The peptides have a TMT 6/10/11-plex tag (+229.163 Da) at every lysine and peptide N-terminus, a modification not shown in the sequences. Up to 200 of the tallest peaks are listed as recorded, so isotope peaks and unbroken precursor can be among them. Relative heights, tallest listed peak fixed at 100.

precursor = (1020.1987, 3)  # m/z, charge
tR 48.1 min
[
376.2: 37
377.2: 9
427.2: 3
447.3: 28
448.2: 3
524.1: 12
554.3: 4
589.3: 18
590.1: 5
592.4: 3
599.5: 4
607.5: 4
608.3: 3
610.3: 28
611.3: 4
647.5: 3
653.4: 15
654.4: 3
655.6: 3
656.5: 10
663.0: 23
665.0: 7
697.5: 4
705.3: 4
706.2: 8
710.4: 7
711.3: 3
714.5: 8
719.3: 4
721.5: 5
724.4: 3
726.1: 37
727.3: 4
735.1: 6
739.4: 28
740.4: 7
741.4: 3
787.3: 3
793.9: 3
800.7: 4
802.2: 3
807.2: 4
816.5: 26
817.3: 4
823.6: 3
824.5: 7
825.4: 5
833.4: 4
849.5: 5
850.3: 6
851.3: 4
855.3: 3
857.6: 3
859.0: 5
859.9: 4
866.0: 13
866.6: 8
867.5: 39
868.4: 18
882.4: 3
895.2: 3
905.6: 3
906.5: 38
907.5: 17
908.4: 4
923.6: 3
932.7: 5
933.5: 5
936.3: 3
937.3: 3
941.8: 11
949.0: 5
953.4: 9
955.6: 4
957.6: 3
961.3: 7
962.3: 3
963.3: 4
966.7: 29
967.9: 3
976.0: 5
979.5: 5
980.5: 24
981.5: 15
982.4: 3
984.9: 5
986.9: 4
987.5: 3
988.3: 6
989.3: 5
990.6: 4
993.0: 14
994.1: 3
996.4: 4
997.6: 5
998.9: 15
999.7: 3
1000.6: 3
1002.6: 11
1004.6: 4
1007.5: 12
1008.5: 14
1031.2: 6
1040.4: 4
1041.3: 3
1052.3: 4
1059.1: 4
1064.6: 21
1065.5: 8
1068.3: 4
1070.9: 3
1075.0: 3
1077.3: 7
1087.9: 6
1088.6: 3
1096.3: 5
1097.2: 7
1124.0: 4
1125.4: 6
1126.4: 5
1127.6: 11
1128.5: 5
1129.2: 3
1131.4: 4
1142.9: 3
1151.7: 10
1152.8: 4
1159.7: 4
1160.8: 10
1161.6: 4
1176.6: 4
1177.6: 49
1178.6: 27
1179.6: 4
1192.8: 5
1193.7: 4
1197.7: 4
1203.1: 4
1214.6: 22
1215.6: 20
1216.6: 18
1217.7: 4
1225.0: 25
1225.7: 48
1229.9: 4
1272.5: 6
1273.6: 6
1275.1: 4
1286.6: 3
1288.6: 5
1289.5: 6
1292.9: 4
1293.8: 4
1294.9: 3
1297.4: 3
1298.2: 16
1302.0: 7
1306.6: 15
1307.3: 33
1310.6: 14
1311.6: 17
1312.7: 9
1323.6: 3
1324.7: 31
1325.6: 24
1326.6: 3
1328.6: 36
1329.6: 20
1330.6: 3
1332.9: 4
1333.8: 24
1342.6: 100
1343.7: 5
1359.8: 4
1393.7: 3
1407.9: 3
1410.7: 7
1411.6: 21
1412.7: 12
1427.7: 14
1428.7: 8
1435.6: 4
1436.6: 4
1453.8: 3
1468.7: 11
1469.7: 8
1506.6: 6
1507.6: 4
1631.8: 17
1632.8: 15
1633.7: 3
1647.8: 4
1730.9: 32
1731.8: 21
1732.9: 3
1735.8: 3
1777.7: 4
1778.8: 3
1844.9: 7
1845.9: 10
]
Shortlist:
1) FFEGPVTGIFSGYVNSM(ox)LQEYAK (prob. 0.99)
Modified residues: oxidation on M17
Formula: C137[13C]8H214N28[15N]2O40S
Calculated monoisotopic mass: 3057.5563 Da
Precursor error: +5.9 ppm
Intensity explained: 60%
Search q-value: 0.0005
Protein: Exportin-2 (CSE1L, P55060)
Organism: Homo sapiens
Precursor neutral mass: 3057.574 Da
Fragment assignments:
376.2 → y1
447.3 → y2
610.3 → y3
739.4 → y4
867.5 → y5
980.5 → y6
1127.6 → y7
1214.6 → y8
1328.6 → y9
1427.7 → y10
714.5 → y10^2
1647.8 → y12
941.8 → y14^2
653.4 → b3
710.4 → b4
906.5 → b6
1007.5 → b7
1064.6 → b8
1177.6 → b9
589.3 → b9^2
1324.7 → b10
663.0 → b10^2
1411.6 → b11
1468.7 → b12
1631.8 → b13
816.5 → b13^2
1730.9 → b14
866.0 → b14^2
1844.9 → b15
966.7 → b16^2
1160.8 → b19^2
1225.0 → b20^2
1342.6 → b22^2
849.5 → y5-18
1310.6 → y9-18
1311.6 → y9-17
726.1 → b12-18^2
1151.7 → b19-18^2
1306.6 → b21^2 or b10-18
448.2 → y2 M+1
611.3 → y3 M+1
654.4 → b3 M+1
711.3 → b4 M+1
740.4 → y4 M+1
868.4 → y5 M+1
907.5 → b6 M+1
981.5 → y6 M+1
1065.5 → b8 M+1
1128.5 → y7 M+1
1178.6 → b9 M+1
1215.6 → y8 M+1
1312.7 → y9-17 M+1
1325.6 → b10 M+1
1329.6 → y9 M+1
1412.7 → b11 M+1
1428.7 → y10 M+1
1469.7 → b12 M+1
1632.8 → b13 M+1
1731.8 → b14 M+1

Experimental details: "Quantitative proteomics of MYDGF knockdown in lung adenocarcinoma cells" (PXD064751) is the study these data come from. The analysed material came from Homo sapiens. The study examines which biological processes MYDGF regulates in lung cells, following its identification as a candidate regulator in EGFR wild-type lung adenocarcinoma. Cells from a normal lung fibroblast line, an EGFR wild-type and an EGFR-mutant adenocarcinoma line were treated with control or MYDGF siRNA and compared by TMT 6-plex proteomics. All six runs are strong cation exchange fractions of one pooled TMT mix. Enzyme: trypsin. MS2 spectra: CID, acquired on Orbitrap Fusion Lumos. Expect fragment mass errors of up to 0.5 m/z.